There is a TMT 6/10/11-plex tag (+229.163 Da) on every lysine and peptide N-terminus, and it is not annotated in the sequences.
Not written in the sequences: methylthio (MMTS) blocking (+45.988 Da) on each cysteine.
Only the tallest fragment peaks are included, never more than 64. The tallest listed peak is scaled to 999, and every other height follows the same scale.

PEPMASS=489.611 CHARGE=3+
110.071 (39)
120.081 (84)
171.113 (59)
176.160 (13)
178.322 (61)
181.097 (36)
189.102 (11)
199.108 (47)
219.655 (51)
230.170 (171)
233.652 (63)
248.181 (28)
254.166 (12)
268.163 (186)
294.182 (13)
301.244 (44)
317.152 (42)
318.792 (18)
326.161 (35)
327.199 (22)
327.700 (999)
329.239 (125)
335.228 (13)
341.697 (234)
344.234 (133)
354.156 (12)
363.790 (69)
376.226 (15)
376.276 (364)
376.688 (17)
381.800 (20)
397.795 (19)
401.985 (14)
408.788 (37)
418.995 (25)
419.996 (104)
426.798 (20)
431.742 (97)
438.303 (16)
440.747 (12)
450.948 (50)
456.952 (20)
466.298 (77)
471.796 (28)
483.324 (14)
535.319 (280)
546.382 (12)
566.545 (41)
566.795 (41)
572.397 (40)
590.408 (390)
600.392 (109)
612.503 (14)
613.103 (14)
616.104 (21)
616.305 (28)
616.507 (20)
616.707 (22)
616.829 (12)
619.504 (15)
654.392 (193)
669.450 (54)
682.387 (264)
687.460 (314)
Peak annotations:
m/z 376.276: y1 +K
m/z 590.408: y3 +TL
m/z 687.460: y4 +P
m/z 344.234: y4++
m/z 329.239: b1 +V
m/z 466.298: b2 +H
m/z 233.652: b2++
m/z 317.152: b3++ +S(ph)
m/z 572.397: y3-H2O
m/z 669.450: y4-H2O
m/z 335.228: y4-H2O++
m/z 535.319: b3-H3PO4
m/z 268.163: b3-H3PO4++
m/z 682.387: b4-H3PO4
m/z 341.697: b4-H3PO4++
m/z 440.747: b6-H3PO4++
m/z 301.244: a1
m/z 438.303: a2
m/z 456.952: p-H3PO4+++
m/z 171.113: internal PT-CO
m/z 181.097: internal PT-H2O
m/z 199.108: internal PT
m/z 110.071: immonium H
m/z 120.081: immonium F
m/z 230.170: tag ion
Call: VHS(ph)FPTLK (secure)
Calculated mass: 1465.8100 Da
Share of listed intensity explained: 57%
Cleavages seen: 6 of 7
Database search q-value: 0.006
Source protein: Protein disulfide-isomerase (P4hb, P09103)
Species: Mus musculus
Order taken from the database: T6-L7

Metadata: The sample was prepared from Mus musculus. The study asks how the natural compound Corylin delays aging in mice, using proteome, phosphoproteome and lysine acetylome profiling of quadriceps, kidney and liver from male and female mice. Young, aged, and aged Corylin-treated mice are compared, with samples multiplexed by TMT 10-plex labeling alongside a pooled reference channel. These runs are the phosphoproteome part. The sample: strain: C57BL/6J; material: quadriceps muscle; extract: TiO2 phosphopeptide enrichment (acetyl-lysine flow-through); sex: male; mixed groups: young, aged, aged + Corylin, pooled reference. Peptides were generated by digestion with trypsin. Spectra were acquired on Orbitrap Fusion Lumos.